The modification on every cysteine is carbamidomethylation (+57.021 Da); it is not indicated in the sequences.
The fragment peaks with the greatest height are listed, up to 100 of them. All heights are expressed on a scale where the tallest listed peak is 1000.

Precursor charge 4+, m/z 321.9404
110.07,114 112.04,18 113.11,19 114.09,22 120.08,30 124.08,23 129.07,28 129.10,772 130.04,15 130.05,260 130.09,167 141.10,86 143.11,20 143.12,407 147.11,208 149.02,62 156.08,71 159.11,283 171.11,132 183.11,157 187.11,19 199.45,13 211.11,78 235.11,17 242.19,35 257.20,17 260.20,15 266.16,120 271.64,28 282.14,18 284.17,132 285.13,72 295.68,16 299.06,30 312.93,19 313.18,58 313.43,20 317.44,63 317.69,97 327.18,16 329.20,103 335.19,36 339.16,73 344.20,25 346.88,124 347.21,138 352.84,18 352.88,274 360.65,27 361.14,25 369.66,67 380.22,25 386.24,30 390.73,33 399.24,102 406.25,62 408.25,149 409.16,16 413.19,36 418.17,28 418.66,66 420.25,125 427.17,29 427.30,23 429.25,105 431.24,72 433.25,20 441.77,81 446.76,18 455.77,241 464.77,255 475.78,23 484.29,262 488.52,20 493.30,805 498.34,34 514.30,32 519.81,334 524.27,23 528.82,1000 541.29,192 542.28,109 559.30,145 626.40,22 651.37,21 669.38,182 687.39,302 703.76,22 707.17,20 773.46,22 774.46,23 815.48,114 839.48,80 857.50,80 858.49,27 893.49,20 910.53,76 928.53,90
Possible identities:
* (ac)-SVAGLKKQFHK [99%]
Mods: acetylation on the N-terminus
Precursor error: -2.0 ppm
Share of listed intensity explained: 60%
Bonds covered: 9 of 10
Neutral mass: 1283.732 Da
Order taken from the database: G4-L5
Peak assignments:
mz,ion
110.07,H immonium
120.08,F immonium
129.07,int. AG
129.10,y1-18
130.05,b1
130.09,y1-17
143.12,int. VA-28
147.11,y1
171.11,int. VA
187.11,y4^3
211.11,b2-18
242.19,int. LK
257.20,int. KK
266.16,y2-18
271.64,y4-17^2
282.14,b3-18
284.17,y2
285.13,int. FH
317.44,prec-18^4
317.69,prec-17^4
329.20,y8^3
339.16,b4-18
344.20,y5^2
352.88,y9^3
380.22,b10^3
408.25,y6^2
427.30,int. GLKK
431.24,y3
493.30,y8^2
498.34,int. LKKQ
528.82,y9^2
541.29,y4-18
559.30,y4
687.39,y5
815.48,y6

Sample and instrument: Organism of origin: Homo sapiens. Peptides were generated by digestion with trypsin. The experiment used HCD for fragmentation.